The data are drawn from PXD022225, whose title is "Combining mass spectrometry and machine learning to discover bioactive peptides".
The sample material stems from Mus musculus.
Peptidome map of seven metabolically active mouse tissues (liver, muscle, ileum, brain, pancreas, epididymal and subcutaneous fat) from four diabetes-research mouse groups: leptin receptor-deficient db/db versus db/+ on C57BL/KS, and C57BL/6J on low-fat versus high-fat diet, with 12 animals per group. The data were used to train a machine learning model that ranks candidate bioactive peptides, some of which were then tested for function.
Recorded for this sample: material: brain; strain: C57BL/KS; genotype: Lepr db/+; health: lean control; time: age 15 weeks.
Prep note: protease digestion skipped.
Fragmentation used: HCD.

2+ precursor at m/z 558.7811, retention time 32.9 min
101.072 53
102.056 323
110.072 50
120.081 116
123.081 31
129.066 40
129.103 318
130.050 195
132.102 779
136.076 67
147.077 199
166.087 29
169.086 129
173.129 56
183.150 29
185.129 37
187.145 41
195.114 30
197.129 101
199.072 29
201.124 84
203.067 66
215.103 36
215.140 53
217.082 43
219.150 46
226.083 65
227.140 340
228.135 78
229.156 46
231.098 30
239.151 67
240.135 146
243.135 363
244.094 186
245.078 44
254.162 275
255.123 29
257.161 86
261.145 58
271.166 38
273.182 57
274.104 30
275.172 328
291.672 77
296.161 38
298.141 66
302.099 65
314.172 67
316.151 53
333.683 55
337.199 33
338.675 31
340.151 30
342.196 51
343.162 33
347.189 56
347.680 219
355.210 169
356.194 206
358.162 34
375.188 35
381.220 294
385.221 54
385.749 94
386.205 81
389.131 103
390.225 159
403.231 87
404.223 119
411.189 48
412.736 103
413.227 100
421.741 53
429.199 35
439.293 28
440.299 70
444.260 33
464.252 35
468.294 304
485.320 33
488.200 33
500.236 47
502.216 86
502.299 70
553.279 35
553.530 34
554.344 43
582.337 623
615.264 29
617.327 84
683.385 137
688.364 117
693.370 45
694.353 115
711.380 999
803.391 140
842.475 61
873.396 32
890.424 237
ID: [Acetyl]-ALSDADVQKQ
Conf.: 90%
Molecular formula: C46H77N13O19 | Monoisotopic mass: 1115.5459 Da | Precursor mass error: +1.6 ppm | Explained intensity: 21% | Backbone bonds with an ion: 8 of 9 | Protein: V-type proton ATPase subunit E 1 (Atp6v1e1, P50518) | Neutral mass: 1115.548 Da
Annotated peaks: 101.07: imm Q | 129.07: y1-H2O | 130.05: y1-NH3 | 147.08: y1 | 227.14: b2 | 257.16: y2-H2O | 275.17: y2 | 296.16: b3-H2O | 314.17: b3 | 385.22: y3-H2O | 386.21: y3-NH3 | 403.23: y3 | 411.19: b4-H2O | 429.20: b4 | 500.24: b5 | 502.30: y4 | 615.26: b6 | 617.33: y5 | 688.36: y6 | 803.39: y7 | 873.40: y8-NH3 | 890.42: y8